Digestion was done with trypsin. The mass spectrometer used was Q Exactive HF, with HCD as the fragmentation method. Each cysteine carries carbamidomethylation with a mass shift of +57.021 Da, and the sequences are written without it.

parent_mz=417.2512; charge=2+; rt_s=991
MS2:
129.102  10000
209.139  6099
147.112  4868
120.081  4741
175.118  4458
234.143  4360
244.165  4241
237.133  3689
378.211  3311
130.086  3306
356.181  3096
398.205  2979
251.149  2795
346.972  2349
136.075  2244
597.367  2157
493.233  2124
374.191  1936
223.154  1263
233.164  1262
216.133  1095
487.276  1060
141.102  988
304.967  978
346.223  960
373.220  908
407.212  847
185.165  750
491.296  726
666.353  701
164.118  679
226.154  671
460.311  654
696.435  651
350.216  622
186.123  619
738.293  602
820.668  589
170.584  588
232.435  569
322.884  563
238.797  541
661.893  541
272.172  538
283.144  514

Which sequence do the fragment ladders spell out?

Precursor at m/z 417.2512 and 2+, hence neutral mass 832.488 Da.

y ladder from the C-terminus, baseline water + proton = 19.018:
y1 147.112: +128.094 = K
y2 234.143: +87.031 = S
y4 460.311: +226.168 = possibly L/I + L/I
y5 597.367: +137.056 = H
y6 696.435: +99.068 = V
From the final y ion to the whole peptide (MH+): 137.06 = H

b series, N-terminal end first, starting from the mass of a proton (1.007):
b2 237.133: +236.126 = a gap that may be H + V (this step gives no order)
b3 374.191: +137.058 = H
b4 487.276: +113.085 = L/I
From the final b ion to the full peptide (MH+, water subtracted): 328.21 = an unresolved gap

From b 487.276, y 234.143 and the neutral mass: 113.08 = L/I

matched_peptide = HVHLLSK; calculated_mass = 832.492 Da. These steps cannot tell L from I.

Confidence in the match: near certain
Fragment annotation: y1-18 (129.102), y1-17 (130.086), y1 (147.112), a2 (209.139), y2-18 (216.133), y2 (234.143), b2 (237.133), internal VHL (350.216), b3-18 (356.181), b3 (374.191), y4 (460.311), b4 (487.276), y5 (597.367), y6 (696.435)